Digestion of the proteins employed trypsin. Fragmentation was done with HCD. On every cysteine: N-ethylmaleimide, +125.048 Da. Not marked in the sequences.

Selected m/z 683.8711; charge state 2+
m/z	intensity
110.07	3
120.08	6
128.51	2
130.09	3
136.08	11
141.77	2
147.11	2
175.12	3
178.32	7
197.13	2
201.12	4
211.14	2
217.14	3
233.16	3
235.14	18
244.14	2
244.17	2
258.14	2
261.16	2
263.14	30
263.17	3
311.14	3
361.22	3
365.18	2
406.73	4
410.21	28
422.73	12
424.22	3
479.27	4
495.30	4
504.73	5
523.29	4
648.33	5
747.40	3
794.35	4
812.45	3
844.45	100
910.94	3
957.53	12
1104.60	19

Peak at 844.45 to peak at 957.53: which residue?
Delta = 113.08; match: leucine or isoleucine (L/I) (residue mass 113.08).

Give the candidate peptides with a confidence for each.
VYFLPVTADSVR
Posterior probability: 0.99

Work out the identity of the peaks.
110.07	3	unknown
120.08	6	imm(F)
128.51	2	unknown
130.09	3	unknown
136.08	11	imm(Y)
141.77	2	unknown
147.11	2	unknown
175.12	3	y1
178.32	7	unknown
197.13	2	int PV
201.12	4	int VT
211.14	2	int LP
217.14	3	unknown
233.16	3	int FL-CO
235.14	18	a2
244.14	2	unknown
244.17	2	unknown
258.14	2	unknown
261.16	2	int FL
263.14	30	b2
263.17	3	unknown
311.14	3	int YF
361.22	3	y3
365.18	2	unknown
406.73	4	unknown
410.21	28	b3
422.73	12	y8++
424.22	3	int YFL
479.27	4	y9++
495.30	4	a4
504.73	5	unknown
523.29	4	b4
648.33	5	y6
747.40	3	y7
794.35	4	unknown
812.45	3	unknown
844.45	100	y8
910.94	3	unknown
957.53	12	y9
1104.60	19	y10

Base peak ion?
m/z 844.45 is labelled y8, which refers to the last 8 residues (PVTADSVR), charge 1+.

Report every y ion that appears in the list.
y1, y3, y6, y7, y8, y9 and y10.

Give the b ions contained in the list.
b2, b3 and b4.